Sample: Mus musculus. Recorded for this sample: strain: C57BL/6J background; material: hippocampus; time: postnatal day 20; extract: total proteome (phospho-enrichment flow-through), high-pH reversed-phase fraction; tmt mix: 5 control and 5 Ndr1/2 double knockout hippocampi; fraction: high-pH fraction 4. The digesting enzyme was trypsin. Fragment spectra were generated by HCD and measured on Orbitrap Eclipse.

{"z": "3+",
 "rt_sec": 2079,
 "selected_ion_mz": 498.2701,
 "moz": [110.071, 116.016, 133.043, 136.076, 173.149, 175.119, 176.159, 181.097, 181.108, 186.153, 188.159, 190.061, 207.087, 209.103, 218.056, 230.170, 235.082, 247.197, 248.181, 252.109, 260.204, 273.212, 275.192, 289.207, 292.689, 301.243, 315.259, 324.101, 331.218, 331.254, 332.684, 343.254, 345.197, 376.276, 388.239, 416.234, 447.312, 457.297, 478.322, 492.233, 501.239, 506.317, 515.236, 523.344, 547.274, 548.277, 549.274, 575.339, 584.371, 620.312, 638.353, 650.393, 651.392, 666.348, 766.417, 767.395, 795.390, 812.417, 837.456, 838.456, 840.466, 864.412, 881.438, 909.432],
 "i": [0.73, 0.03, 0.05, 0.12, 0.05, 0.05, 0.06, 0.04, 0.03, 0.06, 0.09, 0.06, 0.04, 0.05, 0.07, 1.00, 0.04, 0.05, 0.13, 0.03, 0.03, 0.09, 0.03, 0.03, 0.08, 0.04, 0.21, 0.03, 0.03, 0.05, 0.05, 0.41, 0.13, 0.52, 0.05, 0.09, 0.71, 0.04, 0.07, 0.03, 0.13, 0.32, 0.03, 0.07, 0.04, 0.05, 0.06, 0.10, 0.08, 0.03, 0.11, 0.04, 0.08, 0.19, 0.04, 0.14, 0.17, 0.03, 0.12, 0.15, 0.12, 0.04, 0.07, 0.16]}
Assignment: (+229.16)-LYC(+57.02)ENHAK(+229.16)
Probability: 99%
Protein: PDZ and LIM domain protein 4 (Pdlim4, P70271)
Position in protein: 300-307
Organism: Mus musculus
Measured neutral mass: 1491.788 Da
Order not fixed by the main ion series: none
Peak identities: 110.071 (H immonium), 133.043 (C(cam) immonium), 136.076 (Y immonium), 181.108 (internal HA-CO), 209.103 (internal HA), 230.170 (whole tag), 252.109 (internal NH), 292.689 (y3++), 315.259 (a1), 324.101 (internal YC(+57.02)), 343.254 (b1), 376.276 (y1), 447.312 (y2), 478.322 (a2), 506.317 (b2), 515.236 (b6-NH3++), 584.371 (y3), 638.353 (a3), 666.348 (b3), 767.395 (a4), 795.390 (b4), 881.438 (a5), 909.432 (b5)